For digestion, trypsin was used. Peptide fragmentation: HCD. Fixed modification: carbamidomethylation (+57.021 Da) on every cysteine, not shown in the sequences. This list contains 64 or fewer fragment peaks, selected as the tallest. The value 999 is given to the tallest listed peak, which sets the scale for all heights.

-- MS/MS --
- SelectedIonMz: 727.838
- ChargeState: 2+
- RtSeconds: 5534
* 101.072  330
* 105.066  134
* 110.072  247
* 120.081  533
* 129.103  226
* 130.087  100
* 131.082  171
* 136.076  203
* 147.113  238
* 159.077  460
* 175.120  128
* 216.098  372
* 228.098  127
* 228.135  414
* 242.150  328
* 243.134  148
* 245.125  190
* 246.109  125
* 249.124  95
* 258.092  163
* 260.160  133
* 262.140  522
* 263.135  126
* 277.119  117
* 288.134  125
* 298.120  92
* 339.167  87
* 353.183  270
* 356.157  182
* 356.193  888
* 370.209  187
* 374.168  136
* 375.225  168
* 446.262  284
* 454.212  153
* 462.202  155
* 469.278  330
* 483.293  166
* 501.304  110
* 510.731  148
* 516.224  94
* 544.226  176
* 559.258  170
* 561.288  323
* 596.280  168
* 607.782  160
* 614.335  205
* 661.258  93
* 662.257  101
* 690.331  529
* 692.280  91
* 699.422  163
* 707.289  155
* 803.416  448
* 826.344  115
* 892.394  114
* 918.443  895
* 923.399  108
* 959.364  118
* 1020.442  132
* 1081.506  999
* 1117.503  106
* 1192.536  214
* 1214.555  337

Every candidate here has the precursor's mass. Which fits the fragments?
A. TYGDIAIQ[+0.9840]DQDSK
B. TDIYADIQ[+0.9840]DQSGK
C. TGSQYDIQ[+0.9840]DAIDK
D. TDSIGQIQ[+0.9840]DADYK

(C)
b and y ion matches: 1 for A, 1 for B, 12 for C and 1 for D.

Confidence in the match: high, 99%
Explained peaks:
  101.07 imm(Q)
  129.10 y1-H2O
  130.09 y1-NH3
  131.08 a2
  136.08 imm(Y)
  147.11 y1
  159.08 b2
  216.10 int SQ
  228.10 b3-H2O
  243.13 int IQ[+0.9840]
  246.11 b3
  262.14 y2
  356.16 b4-H2O
  374.17 b4
  375.23 y3
  446.26 y4
  561.29 y5
  596.28 y10-H2O^2
  690.33 y6
  803.42 y7
  918.44 y8
  1081.51 y9
  1192.54 y10-NH3